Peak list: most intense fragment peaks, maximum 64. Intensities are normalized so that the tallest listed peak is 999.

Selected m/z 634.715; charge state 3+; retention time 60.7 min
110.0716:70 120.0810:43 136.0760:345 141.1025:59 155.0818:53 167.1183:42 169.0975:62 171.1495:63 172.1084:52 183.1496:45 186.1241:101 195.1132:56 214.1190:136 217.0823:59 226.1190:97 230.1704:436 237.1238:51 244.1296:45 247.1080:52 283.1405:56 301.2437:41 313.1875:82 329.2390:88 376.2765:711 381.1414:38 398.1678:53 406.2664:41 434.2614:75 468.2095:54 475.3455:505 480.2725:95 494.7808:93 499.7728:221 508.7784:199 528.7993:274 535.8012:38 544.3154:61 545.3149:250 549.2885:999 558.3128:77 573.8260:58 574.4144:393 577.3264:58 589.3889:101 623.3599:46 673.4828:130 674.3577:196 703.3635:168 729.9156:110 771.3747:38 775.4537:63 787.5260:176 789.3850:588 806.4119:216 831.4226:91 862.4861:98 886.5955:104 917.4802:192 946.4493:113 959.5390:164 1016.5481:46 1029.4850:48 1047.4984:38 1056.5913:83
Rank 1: VTDEDK(tmt)VVNVVVK(tmt) 0.99
PTMs: a TMT 6/10/11-plex tag on K6 and a TMT 6/10/11-plex tag on K13; Chemical formula: C79[13C]8H150N18[15N]2O26; Theoretical neutral mass: 1901.1239 Da; Explained intensity: 35%; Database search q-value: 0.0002; Source protein: LD35843p (Dmel\CG8187, Q7K1W5); Residues: 95-107; Precursor neutral mass: 1901.123 Da; Order not fixed by the main ion series: V1-K6
Identified fragments:
whole tag: 230.1704
internal-VVN: 313.1875
y1: 376.2765
y2: 475.3455
b7-18^2: 499.7728
b7^2: 508.7784
b8^2: 558.3128
y3: 574.4144
y4: 673.4828
y5: 787.5260
y6: 886.5955
b6: 917.4802
b7: 1016.5481

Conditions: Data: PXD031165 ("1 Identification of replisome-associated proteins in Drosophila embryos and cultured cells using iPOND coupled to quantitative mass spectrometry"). Sampled organism(s): Drosophila melanogaster. Conditions of this sample: extract: iPOND streptavidin pull-down of EdU-labelled nascent chromatin; multiplexed conditions: EdU pulse and thymidine chase replicates. The digest was prepared with trypsin. Fragmentation technique: HCD.